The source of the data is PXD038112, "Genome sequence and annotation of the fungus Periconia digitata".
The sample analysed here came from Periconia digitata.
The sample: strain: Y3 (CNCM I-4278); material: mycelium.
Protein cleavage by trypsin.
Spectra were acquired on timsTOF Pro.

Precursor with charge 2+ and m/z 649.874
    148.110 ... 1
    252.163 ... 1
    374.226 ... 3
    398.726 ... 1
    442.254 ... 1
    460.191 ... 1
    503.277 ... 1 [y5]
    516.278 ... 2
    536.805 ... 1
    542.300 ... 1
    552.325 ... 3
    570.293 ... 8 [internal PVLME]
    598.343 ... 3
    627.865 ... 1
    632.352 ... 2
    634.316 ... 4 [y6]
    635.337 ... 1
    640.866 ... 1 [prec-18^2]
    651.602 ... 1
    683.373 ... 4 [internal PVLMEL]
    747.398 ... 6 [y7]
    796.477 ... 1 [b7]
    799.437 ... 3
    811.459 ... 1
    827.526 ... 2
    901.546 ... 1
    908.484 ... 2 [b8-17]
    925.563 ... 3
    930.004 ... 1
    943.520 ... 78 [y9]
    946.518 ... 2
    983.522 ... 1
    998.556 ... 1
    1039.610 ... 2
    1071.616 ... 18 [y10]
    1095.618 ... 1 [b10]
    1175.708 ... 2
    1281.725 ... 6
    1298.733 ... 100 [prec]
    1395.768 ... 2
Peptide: NLKPVLMELGGK
Match confidence: very strong, 99%
PTMs: none
Molecular formula: C58H103N15O16S
Intensity explained: 81%
Bond coverage: 6 of 11
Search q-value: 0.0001
Protein match: Aldehyde dehydrogenase domain-containing protein (PDIGIT_LOCUS7924, A0A9W4UF56)
Residues: 245-256
Protein's organism: Periconia digitata
Measured neutral mass: 1297.733 Da
Order not fixed by the main ion series: N1-L2, P4-V5, E8-G10, G11-K12